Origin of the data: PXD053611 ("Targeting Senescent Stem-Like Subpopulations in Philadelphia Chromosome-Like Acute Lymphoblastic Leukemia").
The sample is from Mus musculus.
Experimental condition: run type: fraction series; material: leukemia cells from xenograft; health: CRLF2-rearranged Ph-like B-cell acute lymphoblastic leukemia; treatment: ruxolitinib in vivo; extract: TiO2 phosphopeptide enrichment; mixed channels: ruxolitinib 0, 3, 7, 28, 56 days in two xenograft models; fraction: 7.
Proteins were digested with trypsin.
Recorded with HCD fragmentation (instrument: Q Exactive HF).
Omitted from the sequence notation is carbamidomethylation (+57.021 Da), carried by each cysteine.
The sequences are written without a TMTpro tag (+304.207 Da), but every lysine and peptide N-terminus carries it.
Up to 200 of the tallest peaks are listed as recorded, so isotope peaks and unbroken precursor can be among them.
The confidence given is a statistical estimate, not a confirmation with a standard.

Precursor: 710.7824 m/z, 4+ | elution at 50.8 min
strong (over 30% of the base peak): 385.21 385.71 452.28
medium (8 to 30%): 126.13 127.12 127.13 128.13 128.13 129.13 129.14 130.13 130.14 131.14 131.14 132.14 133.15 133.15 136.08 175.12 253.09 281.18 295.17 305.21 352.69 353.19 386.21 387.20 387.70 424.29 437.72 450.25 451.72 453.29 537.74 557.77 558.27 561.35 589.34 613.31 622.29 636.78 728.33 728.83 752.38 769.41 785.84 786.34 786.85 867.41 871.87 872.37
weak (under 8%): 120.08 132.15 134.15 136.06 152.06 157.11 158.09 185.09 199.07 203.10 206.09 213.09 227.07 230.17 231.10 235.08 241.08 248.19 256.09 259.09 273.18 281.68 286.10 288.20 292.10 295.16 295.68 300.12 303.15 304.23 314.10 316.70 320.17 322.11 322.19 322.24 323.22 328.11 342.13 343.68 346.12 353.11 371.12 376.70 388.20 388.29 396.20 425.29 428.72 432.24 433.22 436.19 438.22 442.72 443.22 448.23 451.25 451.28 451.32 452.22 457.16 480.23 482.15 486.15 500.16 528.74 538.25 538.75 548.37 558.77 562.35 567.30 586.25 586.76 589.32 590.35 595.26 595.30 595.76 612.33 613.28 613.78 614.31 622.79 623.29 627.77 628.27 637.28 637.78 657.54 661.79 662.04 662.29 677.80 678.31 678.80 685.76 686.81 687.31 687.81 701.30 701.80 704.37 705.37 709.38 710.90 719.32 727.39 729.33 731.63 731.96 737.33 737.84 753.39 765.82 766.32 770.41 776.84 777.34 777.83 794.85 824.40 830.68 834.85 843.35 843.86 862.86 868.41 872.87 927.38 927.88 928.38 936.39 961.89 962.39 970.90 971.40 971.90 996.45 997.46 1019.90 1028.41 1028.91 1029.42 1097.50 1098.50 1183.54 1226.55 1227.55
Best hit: FHDS(+79.97)EGDDT(+79.97)EETEDYRQFR, 99%
PTMs: phosphorylation on S4 and phosphorylation on T9 | Precursor mass error: +1.1 ppm | Intensity explained: 78% | Cleavages seen: 12 of 18 | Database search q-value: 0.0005 | Protein match: Bcl-2-associated transcription factor 1 (Bclaf1, Q8K019) | Location: 392-410 | Neutral mass: 2839.100 Da | Stretches of unproven order: E5-T9, T12-E13, Y15-R16
Fragment assignments:
120.08 imm F
126.13 reporter ion
127.12 reporter ion
127.13 reporter ion
128.13 reporter ion
128.13 reporter ion
129.13 reporter ion
129.14 reporter ion
130.13 reporter ion
130.14 reporter ion
131.14 reporter ion
131.14 reporter ion
132.14 reporter ion
132.15 reporter ion
133.15 reporter ion
133.15 reporter ion
134.15 reporter ion
136.08 imm Y
157.11 y1-H2O
158.09 y1-NH3
175.12 y1
203.10 internal-ET-CO
213.09 internal-ET-H2O
231.10 internal-ET
241.08 internal-EE-H2O
253.09 internal-HD
259.09 internal-EE
295.16 y4-NH3²⁺
295.17 b2²⁺
295.68 b2²⁺ M+1
305.21 tag ion
320.17 internal-YR
322.19 y2
328.11 internal-TED-H2O
343.68 b3-H2O²⁺
346.12 internal-TED
352.69 b3²⁺
353.19 b3²⁺ M+1
376.70 y5-NH3²⁺
385.21 y5²⁺
385.71 y5²⁺ M+1
386.21 y5²⁺ M+2
387.20 b4-H3PO4²⁺
387.70 b4-H3PO4²⁺ M+1
388.20 b4-H3PO4²⁺ M+2
424.29 a1
425.29 a1 M+1
432.24 y3-H2O
433.22 y3-NH3
436.19 b4²⁺
442.72 y6²⁺
443.22 y6²⁺ M+1
448.23 internal-YRQ
450.25 y3
451.25 y3 M+1
451.72 b5-H3PO4²⁺
452.22 b5-H3PO4²⁺ M+1
452.28 b1
453.29 b1 M+1
480.23 b6-H3PO4²⁺
537.74 b7-H3PO4²⁺
538.25 b7-H3PO4²⁺ M+1
538.75 b7-H3PO4²⁺ M+2
557.77 y8²⁺
558.27 y8²⁺ M+1
558.77 y8²⁺ M+2
561.35 a2
562.35 a2 M+1
589.32 y4-NH3
589.34 b2
590.35 b2 M+1
595.26 b8-H3PO4²⁺
595.30 internal-YRQF
595.76 b8-H3PO4²⁺ M+1
613.28 y9-H2O²⁺
613.78 y9-H2O²⁺ M+1
622.29 y9²⁺
622.79 y9²⁺ M+1
623.29 y9²⁺ M+2
677.80 y10-H2O²⁺
678.31 y10-H2O²⁺ M+1
678.80 y10-H2O²⁺ M+2
685.76 b9-H3PO4²⁺
686.81 y10²⁺
687.31 y10²⁺ M+1
687.81 y10²⁺ M+2
704.37 b3
705.37 b3 M+1
728.33 y11-H3PO4²⁺
728.83 y11-H3PO4²⁺ M+1
729.33 y11-H3PO4²⁺ M+2
752.38 y5-NH3
753.39 y5-NH3 M+1
769.41 y5
770.41 y5 M+1
785.84 y12-H3PO4²⁺
786.34 y12-H3PO4²⁺ M+1
786.85 y12-H3PO4²⁺ M+2
843.35 y13-H3PO4²⁺
843.86 y13-H3PO4²⁺ M+1
867.41 y6-NH3
868.41 y6-NH3 M+1
871.87 y14-H3PO4²⁺
872.37 y14-H3PO4²⁺ M+1
872.87 y14-H3PO4²⁺ M+2
936.39 y15-H3PO4²⁺
996.45 y7-NH3
997.46 y7-NH3 M+1
1097.50 y8-NH3
1098.50 y8-NH3 M+1
1226.55 y9-NH3
1227.55 y9-NH3 M+1